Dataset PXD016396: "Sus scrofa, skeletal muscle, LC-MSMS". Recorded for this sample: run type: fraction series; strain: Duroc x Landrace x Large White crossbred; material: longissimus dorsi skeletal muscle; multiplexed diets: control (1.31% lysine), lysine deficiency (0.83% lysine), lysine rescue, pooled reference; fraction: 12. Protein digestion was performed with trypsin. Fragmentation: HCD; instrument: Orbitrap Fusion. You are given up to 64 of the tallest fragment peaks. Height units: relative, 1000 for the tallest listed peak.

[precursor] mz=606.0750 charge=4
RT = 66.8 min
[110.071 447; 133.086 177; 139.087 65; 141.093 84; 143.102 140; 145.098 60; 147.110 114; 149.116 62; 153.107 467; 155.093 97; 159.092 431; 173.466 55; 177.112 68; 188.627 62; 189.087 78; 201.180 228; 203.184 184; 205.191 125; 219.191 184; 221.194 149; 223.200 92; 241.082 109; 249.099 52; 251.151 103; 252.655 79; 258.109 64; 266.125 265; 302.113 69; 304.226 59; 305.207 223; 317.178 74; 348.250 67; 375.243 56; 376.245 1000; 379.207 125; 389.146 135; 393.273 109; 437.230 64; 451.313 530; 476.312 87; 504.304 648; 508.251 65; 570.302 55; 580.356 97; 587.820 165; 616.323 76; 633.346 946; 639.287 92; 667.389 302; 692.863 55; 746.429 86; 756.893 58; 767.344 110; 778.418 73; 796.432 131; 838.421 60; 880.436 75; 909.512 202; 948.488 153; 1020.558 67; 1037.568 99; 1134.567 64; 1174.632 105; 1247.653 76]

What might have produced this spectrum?
1. [iTRAQ8plex]-AQELSDWIHQLESEK[iTRAQ8plex] | 0.99

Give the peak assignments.
451.313 is y1 +K[iTRAQ8plex], 580.356 is y2 +E, 667.389 is y3 +S, 796.432 is y4 +E, 909.512 is y5 +L, 1037.568 is y6 +Q, 1174.632 is y7 +H, 587.820 is y7^2+, 838.421 is y11^2+, 376.245 is b1 +[iTRAQ8plex]-A, 504.304 is b2 +Q, 633.346 is b3 +E, 746.429 is b4 +L, 948.488 is b6 +SD, 1134.567 is b7 +W, 1247.653 is b8 +I, 692.863 is b9^2+ +H, 756.893 is b10^2+ +Q, 778.418 is y4-H2O, 1020.558 is y6-NH3, 616.323 is b3-NH3, 348.250 is a1, 476.312 is a2, 251.151 is internal IH, 258.109 is internal QE, 266.125 is internal HQ, 302.113 is internal DW, 379.207 is internal IHQ, 437.230 is internal WIH, 508.251 is internal HQLE, 110.071 is immonium H, 159.092 is immonium W

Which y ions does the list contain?
y1, y2, y3, y4, y5, y6, y7 and y11.